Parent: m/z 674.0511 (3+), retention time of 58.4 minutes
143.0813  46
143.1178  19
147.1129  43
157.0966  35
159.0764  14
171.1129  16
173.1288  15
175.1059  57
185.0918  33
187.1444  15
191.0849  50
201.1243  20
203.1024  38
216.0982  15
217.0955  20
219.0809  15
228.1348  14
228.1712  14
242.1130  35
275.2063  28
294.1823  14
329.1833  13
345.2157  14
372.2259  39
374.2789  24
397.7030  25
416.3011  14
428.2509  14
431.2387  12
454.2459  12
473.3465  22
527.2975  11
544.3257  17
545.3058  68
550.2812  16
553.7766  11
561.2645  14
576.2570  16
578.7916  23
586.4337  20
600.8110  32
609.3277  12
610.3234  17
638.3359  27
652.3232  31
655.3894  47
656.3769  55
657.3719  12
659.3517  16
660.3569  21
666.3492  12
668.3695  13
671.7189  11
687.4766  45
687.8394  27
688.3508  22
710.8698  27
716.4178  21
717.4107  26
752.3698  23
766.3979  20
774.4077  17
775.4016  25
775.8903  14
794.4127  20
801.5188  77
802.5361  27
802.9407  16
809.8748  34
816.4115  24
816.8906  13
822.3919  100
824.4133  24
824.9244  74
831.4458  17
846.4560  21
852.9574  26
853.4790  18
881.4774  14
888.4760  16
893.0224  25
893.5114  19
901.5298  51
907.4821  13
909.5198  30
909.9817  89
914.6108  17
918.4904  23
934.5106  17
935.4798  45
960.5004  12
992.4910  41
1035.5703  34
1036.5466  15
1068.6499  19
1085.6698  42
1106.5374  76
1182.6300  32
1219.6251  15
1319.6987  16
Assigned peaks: 147.1129 = y1, 191.0849 = a2, 219.0809 = b2, 275.2063 = y2, 329.1833 = internal LNT, 374.2789 = y3, 428.2509 = internal NTLV, 473.3465 = y4, 553.7766 = b10++, 576.2570 = b5, 586.4337 = y5, 610.3234 = b11++, 668.3695 = parent-NH3+++, 687.4766 = y6, 774.4077 = b14++, 801.5188 = y7, 822.3919 = b7, 893.0224 = y16-NH3++, 901.5298 = y16++, 907.4821 = a8, 914.6108 = y8, 935.4798 = b8, 992.4910 = b9, 1068.6499 = y10-NH3, 1085.6698 = y10, 1106.5374 = b10, 1219.6251 = b11
Putative IDs:
* SMNSRVFIGNLNTLVVKK | firm
Formula: C89H154N26O25S
Theoretical neutral mass: 2019.1299 Da
Matched intensity: 33%
Backbone bonds with an ion: 13 of 17
Species: Mus musculus
Neutral mass: 2019.131 Da
Stretches of unproven order: S1-M2, N3-R5, V6-F7
Probably co-isolated: TTGIVETHFTFKDLHFK (3+, m/z 674.35): 203.1024 = b2, 294.1823 = y2, 431.2387 = y3, 544.3257 = y4, 659.3517 = y5, 934.5106 = y7, 1035.5703 = y8, 1182.6300 = y9, 1319.6987 = y10

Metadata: organism=Mus musculus. The sample: strain: NRAS-mutated mouse melanoma cells; material: cultured melanoma cells; medium: HAM F-12 with 10% fetal bovine serum; extract: anti-ARAF immunoprecipitation, on-bead tryptic digest. Enzyme: trypsin. MS2 spectra: HCD, acquired on Q Exactive HF-X.